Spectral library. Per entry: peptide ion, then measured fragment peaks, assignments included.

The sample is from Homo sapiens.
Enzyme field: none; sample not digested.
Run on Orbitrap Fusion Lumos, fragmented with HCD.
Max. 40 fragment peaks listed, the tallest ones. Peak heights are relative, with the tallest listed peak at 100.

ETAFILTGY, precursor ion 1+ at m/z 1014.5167
-----
120.08[100] <imm(F)>,
136.08[50] <imm(Y)>,
178.21[16],
178.22[16],
187.14[15],
191.12[23],
213.09[18],
215.14[30],
219.11[28],
231.10[17] <b2>,
233.16[33],
238.12[17],
243.13[39],
261.16[31],
266.11[19],
274.10[30],
284.12[68],
300.16[18],
302.13[98] <b3>,
320.16[59] <TAF internal>,
326.17[20],
332.20[36] <AFI internal>,
340.15[26] <y3>,
392.15[21],
397.21[20],
403.20[42],
415.23[23],
421.21[65] <a4>,
431.19[52] <b4-H2O>,
433.24[28] <TAFI internal>,
435.22[24] <y4-H2O>,
449.20[89] <b4>,
458.26[16],
516.28[21],
517.27[21],
534.29[29] <a5>,
544.28[30] <b5-H2O>,
562.29[39] <b5>,
589.26[22],
638.28[18]
-----
Match confidence: 99%

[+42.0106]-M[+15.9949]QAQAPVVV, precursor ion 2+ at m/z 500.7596
-----
110.07[14],
118.09[22] <y1>,
120.08[40],
129.10[36],
132.10[23],
136.08[12],
157.13[57],
159.09[22],
169.13[11],
173.13[12],
185.13[17],
185.16[58],
188.07[11],
190.05[40] <b1>,
197.13[11],
205.10[14],
213.16[26],
217.15[26] <y2>,
219.13[36],
233.16[11],
255.15[17],
318.11[27] <b2>,
328.16[15] <QAQ internal>,
356.19[13],
389.15[37] <b3>,
394.70[10],
399.20[10] <QAQA internal>,
464.70[27],
517.21[21] <b4>,
524.25[12] <b5-CH4SO>,
588.24[100] <b5>,
599.33[10],
634.88[10],
641.32[30],
655.39[14],
671.31[10],
783.45[11],
788.39[57],
800.43[9],
817.46[44]
-----
Match confidence: 99%